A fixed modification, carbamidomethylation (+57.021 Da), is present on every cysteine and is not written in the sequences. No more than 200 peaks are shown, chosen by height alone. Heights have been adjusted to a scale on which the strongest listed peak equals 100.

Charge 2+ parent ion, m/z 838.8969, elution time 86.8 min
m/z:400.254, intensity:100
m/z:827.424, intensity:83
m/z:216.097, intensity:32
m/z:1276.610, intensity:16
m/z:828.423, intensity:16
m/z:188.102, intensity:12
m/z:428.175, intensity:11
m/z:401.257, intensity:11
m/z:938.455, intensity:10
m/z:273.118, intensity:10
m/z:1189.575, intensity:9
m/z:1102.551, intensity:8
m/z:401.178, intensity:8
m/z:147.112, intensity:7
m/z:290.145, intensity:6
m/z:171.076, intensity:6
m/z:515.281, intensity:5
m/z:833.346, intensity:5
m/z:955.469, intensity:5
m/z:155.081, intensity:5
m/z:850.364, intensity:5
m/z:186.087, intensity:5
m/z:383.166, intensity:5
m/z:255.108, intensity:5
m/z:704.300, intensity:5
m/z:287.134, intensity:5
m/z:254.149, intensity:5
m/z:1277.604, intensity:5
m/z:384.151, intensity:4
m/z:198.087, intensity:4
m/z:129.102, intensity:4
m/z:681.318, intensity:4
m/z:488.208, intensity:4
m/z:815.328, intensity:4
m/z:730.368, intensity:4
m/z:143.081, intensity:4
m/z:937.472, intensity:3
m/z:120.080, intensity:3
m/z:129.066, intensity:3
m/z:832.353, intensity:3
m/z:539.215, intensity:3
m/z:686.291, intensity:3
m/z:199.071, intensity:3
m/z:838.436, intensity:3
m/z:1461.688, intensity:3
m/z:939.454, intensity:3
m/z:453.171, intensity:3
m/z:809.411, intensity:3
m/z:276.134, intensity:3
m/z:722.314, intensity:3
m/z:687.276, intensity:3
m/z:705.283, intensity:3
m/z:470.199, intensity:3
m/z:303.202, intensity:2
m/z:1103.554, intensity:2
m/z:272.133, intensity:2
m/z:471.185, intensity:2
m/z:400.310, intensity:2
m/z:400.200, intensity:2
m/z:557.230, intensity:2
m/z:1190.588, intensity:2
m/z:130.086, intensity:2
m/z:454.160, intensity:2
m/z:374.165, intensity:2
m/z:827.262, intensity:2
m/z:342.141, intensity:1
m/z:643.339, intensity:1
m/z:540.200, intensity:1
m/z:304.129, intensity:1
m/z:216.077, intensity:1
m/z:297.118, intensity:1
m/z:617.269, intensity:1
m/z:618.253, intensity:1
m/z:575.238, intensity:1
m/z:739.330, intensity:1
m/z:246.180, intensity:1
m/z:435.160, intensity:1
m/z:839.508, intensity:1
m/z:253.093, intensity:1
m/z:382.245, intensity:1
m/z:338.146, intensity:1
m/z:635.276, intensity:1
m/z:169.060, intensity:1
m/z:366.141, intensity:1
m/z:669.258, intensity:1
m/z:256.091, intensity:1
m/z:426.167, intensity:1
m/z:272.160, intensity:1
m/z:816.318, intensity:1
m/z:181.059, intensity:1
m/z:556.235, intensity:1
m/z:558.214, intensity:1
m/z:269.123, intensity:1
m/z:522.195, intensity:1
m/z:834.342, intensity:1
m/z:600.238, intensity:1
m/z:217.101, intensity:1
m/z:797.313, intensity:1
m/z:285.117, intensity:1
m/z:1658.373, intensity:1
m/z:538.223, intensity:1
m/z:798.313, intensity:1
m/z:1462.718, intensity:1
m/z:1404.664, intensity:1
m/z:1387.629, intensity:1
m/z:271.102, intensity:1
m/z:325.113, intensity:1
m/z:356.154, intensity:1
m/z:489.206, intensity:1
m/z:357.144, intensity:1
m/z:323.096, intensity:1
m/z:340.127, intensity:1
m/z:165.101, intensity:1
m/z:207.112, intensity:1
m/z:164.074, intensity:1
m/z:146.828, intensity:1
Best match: NTGQSSFQPSQDPGVK [99%]
Modifications: none | Calculated mass: 1675.7802 Da | Precursor error: -0.6 ppm | Explained intensity: 84% | Protein match: Transaldolase (TRIADDRAFT_38460, B3SBL6) | Location: 190-205 | Order not shown by the fragments: N1-T2
Annotated peaks:
120.080  Imm-F
129.102  y(1)-H2O
130.086  y(1)-NH3
147.112  y(1)
155.081  internal PG
186.087  internal GQ
188.102  a(2)
198.087  b(2)-H2O
199.071  b(2)-NH3
216.097  b(2)
217.101  b(2) M+1
246.180  y(2)
254.149  internal PGV
255.108  b(3)-H2O
256.091  b(3)-NH3
269.123  internal TGQ-H2O
273.118  b(3)
276.134  internal FQ
287.134  internal TGQ
303.202  y(3)
374.165  internal TGQS
382.245  y(4)-H2O
383.166  b(4)-H2O
384.151  b(4)-NH3
400.254  y(4)
401.178  b(4)
401.257  y(4) M+1
428.175  internal PSQD
470.199  b(5)-H2O
471.185  b(5)-NH3
488.208  b(5)
515.281  y(5)
557.230  b(6)-H2O
558.214  b(6)-NH3
575.238  b(6)
643.339  y(6)
704.300  b(7)-H2O
705.283  b(7)-NH3
722.314  b(7)
730.368  y(7)
809.411  y(8)-H2O
827.424  y(8)
828.423  y(8) M+1
832.353  b(8)-H2O
833.346  b(8)-NH3
834.342  b(8)-NH3 M+1
850.364  b(8)
937.472  y(9)-H2O
938.455  y(9)-NH3
939.454  y(9)-NH3 M+1
955.469  y(9)
1102.551  y(10)
1103.554  y(10) M+1
1189.575  y(11)
1190.588  y(11) M+1
1276.610  y(12)
1277.604  y(12) M+1
1387.629  y(13)-NH3
1404.664  y(13)
1461.688  y(14)

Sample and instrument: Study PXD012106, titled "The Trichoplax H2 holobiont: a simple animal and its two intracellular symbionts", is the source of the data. The sample material stems from Trichoplax sp. H2. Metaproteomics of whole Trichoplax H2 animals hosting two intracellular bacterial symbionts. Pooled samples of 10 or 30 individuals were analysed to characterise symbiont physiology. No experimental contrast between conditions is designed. Enzyme: trypsin. Instrument: Q Exactive (fragmentation by HCD).